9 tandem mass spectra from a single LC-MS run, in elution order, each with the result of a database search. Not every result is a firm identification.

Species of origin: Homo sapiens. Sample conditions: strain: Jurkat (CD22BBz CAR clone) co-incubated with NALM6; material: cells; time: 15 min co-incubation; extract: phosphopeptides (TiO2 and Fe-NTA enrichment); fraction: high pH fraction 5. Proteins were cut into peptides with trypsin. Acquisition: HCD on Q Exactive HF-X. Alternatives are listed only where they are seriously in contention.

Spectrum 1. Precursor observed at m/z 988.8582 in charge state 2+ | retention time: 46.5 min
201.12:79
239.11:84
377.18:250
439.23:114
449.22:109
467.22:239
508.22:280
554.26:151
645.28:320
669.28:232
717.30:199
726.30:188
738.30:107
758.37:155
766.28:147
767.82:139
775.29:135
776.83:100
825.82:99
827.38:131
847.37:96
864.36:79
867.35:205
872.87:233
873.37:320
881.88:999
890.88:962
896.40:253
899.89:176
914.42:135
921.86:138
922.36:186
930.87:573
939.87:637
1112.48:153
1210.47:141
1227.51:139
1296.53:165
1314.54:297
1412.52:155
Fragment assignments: 201.12 (a_2); 239.11 (int(TH)); 377.18 (y_3); 439.23 (a_4); 449.22 (b_4-H2O); 467.22 (b_4); 508.22 (y_4); 554.26 (b_5); 645.28 (y_5); 669.28 (b_6); 738.30 (b_7-H3PO4); 758.37 (y_6); 775.29 (y_13-H3PO4++); 825.82 (y_14-H3PO4++); 827.38 (y_7-H3PO4); 867.35 (b_8-H3PO4); 914.42 (y_8-H3PO4); 939.87 (p-H3PO4++); 1210.47 (y_10-H3PO4); 1412.52 (y_12-H3PO4)
Call: DLTHSDS[Phospho]ESS[Phospho]LHMSDR
Chance of being right: 85%
Alternative assignments: DLTHSDS[Phospho]ES[Phospho]SLHMSDR (prob. 10%)
Precursor mass error: -0.1 ppm
Residues the ladder does not order: D1-H4, S7-S10, S14-R16

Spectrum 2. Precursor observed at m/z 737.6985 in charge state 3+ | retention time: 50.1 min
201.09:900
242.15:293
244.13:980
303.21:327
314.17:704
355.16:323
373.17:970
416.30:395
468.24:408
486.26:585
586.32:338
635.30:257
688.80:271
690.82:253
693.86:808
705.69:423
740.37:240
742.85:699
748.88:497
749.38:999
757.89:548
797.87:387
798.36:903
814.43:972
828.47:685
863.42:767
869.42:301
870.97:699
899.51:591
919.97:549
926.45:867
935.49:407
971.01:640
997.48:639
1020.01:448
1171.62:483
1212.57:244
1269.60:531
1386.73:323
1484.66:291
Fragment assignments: 201.09 (int(AE)); 242.15 (int(LQ)); 244.13 (b_3); 303.21 (y_2); 314.17 (int(AEL)); 355.16 (b_4-H2O); 373.17 (b_4); 416.30 (y_3); 468.24 (b_5-H2O); 486.26 (b_5); 586.32 (y_12-H3PO4++); 635.30 (y_12++); 690.82 (y_13-NH3++); 693.86 (y_14-H3PO4++); 742.85 (y_14++); 757.89 (y_15-H3PO4++); 797.87 (y_15-H2O++); 798.36 (y_15-NH3++); 814.43 (b_8); 828.47 (y_8-H3PO4); 863.42 (y_16++); 869.42 (y_7); 870.97 (y_17-H3PO4++); 899.51 (y_9-H3PO4); 919.97 (y_17++); 926.45 (y_8); 935.49 (y_18-H3PO4++); 971.01 (y_19-H3PO4++); 997.48 (y_9); 1020.01 (y_19++); 1171.62 (y_12-H3PO4); 1212.57 (y_11); 1269.60 (y_12); 1386.73 (y_14-H3PO4); 1484.66 (y_14)
Call: TAAELLQSQGSQAGGS[Phospho]QTLKR
Chance of being right: 75%
Alternative assignments: TAAELLQSQGSQAGGSQT[Phospho]LKR (prob. 25%)

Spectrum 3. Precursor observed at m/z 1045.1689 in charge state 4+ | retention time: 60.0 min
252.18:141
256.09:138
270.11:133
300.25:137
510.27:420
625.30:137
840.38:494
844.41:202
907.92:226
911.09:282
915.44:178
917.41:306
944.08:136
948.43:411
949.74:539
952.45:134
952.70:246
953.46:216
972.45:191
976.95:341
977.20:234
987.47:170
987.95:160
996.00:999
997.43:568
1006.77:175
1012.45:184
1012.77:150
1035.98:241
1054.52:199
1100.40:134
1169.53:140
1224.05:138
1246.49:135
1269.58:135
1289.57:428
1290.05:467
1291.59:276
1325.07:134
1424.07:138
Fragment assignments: 270.11 (b_3-NH3); 510.27 (y_4); 625.30 (y_5); 840.38 (y_7); 953.46 (y_8); 1054.52 (y_9); 1100.40 (b_10-H3PO4); 1289.57 (y_22++); 1325.07 (y_23++)
Call: QASEQENEDS[Phospho]MAEAPESNHPEDQETMETISQDPEHK
Chance of being right: 50%
Alternative assignments: QAS[Phospho]EQENEDSMAEAPESNHPEDQETMETISQDPEHK (prob. 5%); something unlisted (prob. 45%)

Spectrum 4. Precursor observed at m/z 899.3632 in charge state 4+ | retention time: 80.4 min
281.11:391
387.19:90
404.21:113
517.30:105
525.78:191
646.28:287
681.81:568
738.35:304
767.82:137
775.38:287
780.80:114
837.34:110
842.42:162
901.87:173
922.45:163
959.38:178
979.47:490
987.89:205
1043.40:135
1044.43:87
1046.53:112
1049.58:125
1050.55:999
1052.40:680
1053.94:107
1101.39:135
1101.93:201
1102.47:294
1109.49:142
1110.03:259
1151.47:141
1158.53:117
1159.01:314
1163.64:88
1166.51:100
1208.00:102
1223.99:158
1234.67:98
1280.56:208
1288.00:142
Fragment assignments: 387.19 (y_3-NH3); 404.21 (y_3); 517.30 (y_4); 775.38 (y_6); 780.80 (b_14-H3PO4++); 837.34 (b_15-H3PO4++); 901.87 (b_16-H3PO4++); 922.45 (y_7); 959.38 (b_17-H3PO4++); 979.47 (y_8); 987.89 (b_18-H3PO4++); 1052.40 (b_19-H3PO4++); 1223.99 (b_22-H3PO4++); 1280.56 (y_11); 1288.00 (b_24-H3PO4++)
Call: [Acetyl]-TDS[Phospho]EHAGHDREDGELEDGEIDDAGFEEIQEK
Chance of being right: 80%
Alternative assignments: [Acetyl]-T[Phospho]DSEHAGHDREDGELEDGEIDDAGFEEIQEK (prob. 10%)

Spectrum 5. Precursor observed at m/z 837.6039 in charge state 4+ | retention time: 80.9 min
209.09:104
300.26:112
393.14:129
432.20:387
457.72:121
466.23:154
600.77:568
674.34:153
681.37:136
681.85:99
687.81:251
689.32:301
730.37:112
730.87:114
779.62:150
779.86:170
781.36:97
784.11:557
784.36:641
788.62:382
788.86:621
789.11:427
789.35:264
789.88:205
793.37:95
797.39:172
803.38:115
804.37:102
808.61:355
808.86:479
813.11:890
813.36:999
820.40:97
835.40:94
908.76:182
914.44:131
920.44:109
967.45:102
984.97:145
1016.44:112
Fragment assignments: 209.09 (b_2); 393.14 (b_4-H3PO4); 432.20 (y_3); 457.72 (y_7-NH3++); 466.23 (y_7++); 600.77 (y_10++); 674.34 (y_5); 803.38 (y_6); 813.11 (p-H3PO4++++); 813.36 (p-H3PO4++++ isotope); 835.40 (y_21+++)
Call: [Gln->pyro-Glu]-QPS[Phospho]DSS[Phospho]VDKFVLRDEATEPGDQENKPC[Carbamidomethyl]R
Chance of being right: 30%
Alternative assignments: [Gln->pyro-Glu]-QPS[Phospho]DS[Phospho]SVDKFVLRDEATEPGDQENKPC[Carbamidomethyl]R (prob. 30%); [Gln->pyro-Glu]-QPS[Phospho]DSSVDKFVLRDEAT[Phospho]EPGDQENKPC[Carbamidomethyl]R (prob. 15%); [Gln->pyro-Glu]-QPSDS[Phospho]S[Phospho]VDKFVLRDEATEPGDQENKPC[Carbamidomethyl]R (prob. 5%); something unlisted (prob. 20%)

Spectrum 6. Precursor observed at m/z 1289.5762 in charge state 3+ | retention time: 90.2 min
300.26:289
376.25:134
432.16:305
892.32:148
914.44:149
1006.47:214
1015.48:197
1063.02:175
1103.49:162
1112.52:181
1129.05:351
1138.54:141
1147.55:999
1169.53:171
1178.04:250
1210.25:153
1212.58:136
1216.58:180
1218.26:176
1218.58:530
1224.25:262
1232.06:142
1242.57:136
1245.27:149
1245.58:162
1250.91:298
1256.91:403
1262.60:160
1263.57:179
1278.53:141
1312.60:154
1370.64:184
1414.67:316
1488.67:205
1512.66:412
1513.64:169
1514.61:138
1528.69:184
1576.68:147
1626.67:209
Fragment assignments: 432.16 (b_4-H3PO4); 892.32 (b_8); 914.44 (b_18-H3PO4++); 1015.48 (b_20-H3PO4++); 1112.52 (b_21-NH3++); 1129.05 (b_22-H3PO4++); 1147.55 (y_11); 1169.53 (b_22-NH3++); 1178.04 (b_22++); 1216.58 (y_12-H3PO4); 1256.91 (p-H3PO4+++); 1414.67 (y_14-H3PO4); 1512.66 (y_14)
Call: [Gln->pyro-Glu]-QHS[Phospho]NPGHAGPFPVVSVHNTTINPTS[Phospho]PTTATMANANR
Chance of being right: 55%
Alternative assignments: something unlisted (prob. 45%)

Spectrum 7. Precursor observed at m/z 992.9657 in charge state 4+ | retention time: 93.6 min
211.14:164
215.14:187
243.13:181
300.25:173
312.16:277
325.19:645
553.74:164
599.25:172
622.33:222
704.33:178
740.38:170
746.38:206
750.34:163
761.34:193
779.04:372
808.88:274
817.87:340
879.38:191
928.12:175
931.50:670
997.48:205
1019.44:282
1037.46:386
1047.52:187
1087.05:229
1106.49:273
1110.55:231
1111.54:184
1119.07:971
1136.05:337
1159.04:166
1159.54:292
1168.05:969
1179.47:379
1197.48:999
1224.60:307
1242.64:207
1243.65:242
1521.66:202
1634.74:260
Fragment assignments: 211.14 (int(PL)); 215.14 (int(LE-CO)); 243.13 (int(LE)); 325.19 (int(PLN)); 599.25 (b_11++); 704.33 (b_13++); 750.34 (b_7); 761.34 (b_14++); 779.04 (y_20+++); 808.88 (b_15-H2O++); 817.87 (b_15++); 879.38 (b_8); 1019.44 (b_10-H2O); 1037.46 (b_10); 1111.54 (y_29+++); 1119.07 (y_20-H3PO4++); 1136.05 (y_20-CH4SO++); 1159.04 (y_20-H2O++); 1159.54 (y_20-NH3++); 1168.05 (y_20++); 1179.47 (b_11-H2O); 1197.48 (b_11); 1224.60 (y_21++); 1521.66 (b_14); 1634.74 (b_15)
Call: EGPTDHLESAC[Carbamidomethyl]PLNLPLQNNHTAADM[Oxidation]YLS[Phospho]PVRSPK
Chance of being right: 30%
Alternative assignments: EGPTDHLESAC[Carbamidomethyl]PLNLPLQNNHTAADM[Oxidation]YLSPVRS[Phospho]PK (prob. 30%); something unlisted (prob. 40%)

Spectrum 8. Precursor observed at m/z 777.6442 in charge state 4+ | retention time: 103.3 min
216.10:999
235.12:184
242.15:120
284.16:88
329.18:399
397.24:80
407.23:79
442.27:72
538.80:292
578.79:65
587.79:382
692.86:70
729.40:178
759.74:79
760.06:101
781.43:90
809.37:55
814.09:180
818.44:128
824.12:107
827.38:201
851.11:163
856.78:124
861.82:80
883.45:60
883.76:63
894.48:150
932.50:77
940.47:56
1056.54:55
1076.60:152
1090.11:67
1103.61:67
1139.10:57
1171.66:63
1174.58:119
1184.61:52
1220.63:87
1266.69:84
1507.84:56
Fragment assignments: 216.10 (b_2); 235.12 (int(PH)); 242.15 (int(LQ)); 329.18 (b_3); 407.23 (y_3); 442.27 (b_4); 538.80 (y_9-H3PO4++); 578.79 (y_9-H2O++); 587.79 (y_9++); 692.86 (y_11++); 729.40 (y_6-H3PO4); 809.37 (y_6-H2O); 827.38 (y_6); 940.47 (y_7); 1076.60 (y_9-H3PO4); 1139.10 (y_20-H3PO4++); 1174.58 (y_9); 1220.63 (y_21-H3PO4++)
Call: TNILQYASTRPPTLS[Phospho]PIPHIPRS[Phospho]PYK
Chance of being right: 55%
Alternative assignments: TNILQYAS[Phospho]TRPPTLSPIPHIPRS[Phospho]PYK (prob. 15%); TNILQYAST[Phospho]RPPTLSPIPHIPRS[Phospho]PYK (prob. 5%); TNILQYASTRPPT[Phospho]LSPIPHIPRS[Phospho]PYK (prob. 5%)

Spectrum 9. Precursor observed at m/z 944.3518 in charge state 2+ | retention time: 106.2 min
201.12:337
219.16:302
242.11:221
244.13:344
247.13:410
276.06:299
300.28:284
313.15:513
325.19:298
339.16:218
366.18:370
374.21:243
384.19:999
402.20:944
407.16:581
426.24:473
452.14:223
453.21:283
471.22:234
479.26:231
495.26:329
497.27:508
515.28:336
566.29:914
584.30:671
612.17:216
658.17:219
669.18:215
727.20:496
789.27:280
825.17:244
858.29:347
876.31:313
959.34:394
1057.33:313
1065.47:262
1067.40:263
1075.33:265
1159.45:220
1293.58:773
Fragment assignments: 244.13 (b_3); 247.13 (y_2); 313.15 (b_4-H2O); 374.21 (a_5); 384.19 (b_5-H2O); 402.20 (b_5); 407.16 (y_3); 497.27 (b_6-H2O); 515.28 (b_6); 584.30 (b_7-H2O); 1075.33 (y_9-H3PO4)
Call: AATSAISITS[Phospho]S[Phospho]DSEC[Carbamidomethyl]DI
Chance of being right: 15%
Alternative assignments: AATSAISITS[Phospho]SDS[Phospho]EC[Carbamidomethyl]DI (prob. 15%); AATSAISITSS[Phospho]DS[Phospho]EC[Carbamidomethyl]DI (prob. 10%); AATSAISIT[Phospho]S[Phospho]SDSEC[Carbamidomethyl]DI (prob. 10%); something unlisted (prob. 50%)